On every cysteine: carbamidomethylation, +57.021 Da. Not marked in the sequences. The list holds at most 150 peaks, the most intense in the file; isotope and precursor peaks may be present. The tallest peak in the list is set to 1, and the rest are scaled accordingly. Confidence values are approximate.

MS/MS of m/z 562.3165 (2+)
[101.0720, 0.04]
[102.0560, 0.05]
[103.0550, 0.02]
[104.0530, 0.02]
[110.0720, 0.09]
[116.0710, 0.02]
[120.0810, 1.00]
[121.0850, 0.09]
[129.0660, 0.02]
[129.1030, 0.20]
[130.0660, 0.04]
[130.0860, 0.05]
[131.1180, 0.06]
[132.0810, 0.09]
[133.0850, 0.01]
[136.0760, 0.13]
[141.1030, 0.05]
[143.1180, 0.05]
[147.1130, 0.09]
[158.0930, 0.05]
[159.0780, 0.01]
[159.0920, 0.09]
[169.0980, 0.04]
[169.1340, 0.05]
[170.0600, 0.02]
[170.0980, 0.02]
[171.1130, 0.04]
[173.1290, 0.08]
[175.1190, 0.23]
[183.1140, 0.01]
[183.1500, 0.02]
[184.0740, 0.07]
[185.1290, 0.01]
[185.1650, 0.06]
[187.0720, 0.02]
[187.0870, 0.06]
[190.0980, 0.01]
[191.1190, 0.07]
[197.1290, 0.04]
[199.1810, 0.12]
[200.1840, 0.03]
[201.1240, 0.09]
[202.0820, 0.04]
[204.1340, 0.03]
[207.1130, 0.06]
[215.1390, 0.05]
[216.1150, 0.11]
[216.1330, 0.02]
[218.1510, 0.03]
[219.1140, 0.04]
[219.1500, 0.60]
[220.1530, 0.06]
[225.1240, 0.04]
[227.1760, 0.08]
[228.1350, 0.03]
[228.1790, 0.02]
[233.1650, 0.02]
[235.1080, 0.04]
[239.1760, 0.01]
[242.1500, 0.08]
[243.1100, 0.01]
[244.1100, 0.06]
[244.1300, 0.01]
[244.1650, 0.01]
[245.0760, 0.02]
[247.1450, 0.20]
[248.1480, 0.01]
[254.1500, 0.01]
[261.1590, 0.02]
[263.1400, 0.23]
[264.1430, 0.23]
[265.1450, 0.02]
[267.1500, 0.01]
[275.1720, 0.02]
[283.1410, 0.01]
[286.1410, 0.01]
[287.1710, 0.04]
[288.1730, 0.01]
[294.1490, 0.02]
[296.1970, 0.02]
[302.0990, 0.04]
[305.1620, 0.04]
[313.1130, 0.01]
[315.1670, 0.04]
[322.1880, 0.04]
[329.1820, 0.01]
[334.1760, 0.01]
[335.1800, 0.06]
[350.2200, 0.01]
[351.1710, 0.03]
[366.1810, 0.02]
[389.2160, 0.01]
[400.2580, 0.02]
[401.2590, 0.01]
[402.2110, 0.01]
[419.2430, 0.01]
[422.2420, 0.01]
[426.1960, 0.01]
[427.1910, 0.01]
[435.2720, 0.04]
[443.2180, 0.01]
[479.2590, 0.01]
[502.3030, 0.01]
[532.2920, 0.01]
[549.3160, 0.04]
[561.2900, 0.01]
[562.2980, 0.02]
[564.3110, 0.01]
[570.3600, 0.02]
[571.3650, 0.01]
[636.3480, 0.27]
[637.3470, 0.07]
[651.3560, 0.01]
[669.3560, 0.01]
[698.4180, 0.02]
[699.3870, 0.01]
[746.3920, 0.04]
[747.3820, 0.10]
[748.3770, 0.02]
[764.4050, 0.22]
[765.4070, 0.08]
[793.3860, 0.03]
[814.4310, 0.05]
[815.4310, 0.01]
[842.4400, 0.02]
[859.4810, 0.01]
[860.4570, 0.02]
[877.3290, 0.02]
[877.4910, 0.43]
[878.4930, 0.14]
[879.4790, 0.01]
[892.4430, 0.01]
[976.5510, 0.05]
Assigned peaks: 175.1190 = y1+, 322.1880 = y2+, 435.2720 = y3+, 549.3160 = y4+, 636.3480 = y5+, 764.4050 = y6+, 877.4910 = y7+, 976.5510 = y8+, 247.1450 = b2+, 158.0930 = y1-NH3+, 305.1620 = y2-NH3+, 532.2920 = y4-NH3+, 746.3920 = y6-H2O+, 747.3820 = y6-NH3+, 859.4810 = y7-H2O+, 860.4570 = y7-NH3+, 219.1500 = a2+, 184.0740 = internal SN-H2O, 202.0820 = internal SN, 228.1350 = internal NL, 233.1650 = internal LF-CO, 242.1500 = internal LQ, 261.1590 = internal LF, 315.1670 = internal SNL, 329.1820 = internal LQS, 101.0720 = Q immonium, 120.0810 = F immonium, 121.0850 = F immonium M+1, 220.1530 = a2+ M+1, 248.1480 = b2+ M+1, 637.3470 = y5+ M+1, 765.4070 = y6+ M+1, 878.4930 = y7+ M+1
Suggested sequence: FVLQSNLFR
Certainty: 99%
Next best: nothing close
Chemical formula: C53H82N14O13 | Calculated monoisotopic mass: 1122.6186 Da | Mass error: -0.1 ppm | Bond coverage: 8 of 8 | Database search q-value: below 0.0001 | From protein: Nuclear pore complex subunit Nup192 (NCU00273, Q7RZU0) | Position in protein: 1594-1602 | Observed mass: 1122.618 Da | Residues whose order the peaks leave open: none

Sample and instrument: Source species: Neurospora crassa. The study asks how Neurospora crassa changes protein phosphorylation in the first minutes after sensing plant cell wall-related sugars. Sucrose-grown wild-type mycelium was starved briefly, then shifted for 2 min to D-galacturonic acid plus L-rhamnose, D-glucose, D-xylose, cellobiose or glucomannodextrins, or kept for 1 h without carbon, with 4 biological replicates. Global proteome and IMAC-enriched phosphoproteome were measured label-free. Recorded for this sample: strain: FGSC 2489; genotype: wild type; medium: Vogel's salts, pre-grown on 2% sucrose; treatment: D-xylose; dose: 2 mM; time: 2 minute. The proteins were cleaved with trypsin. Mass spectrometer used: Q Exactive.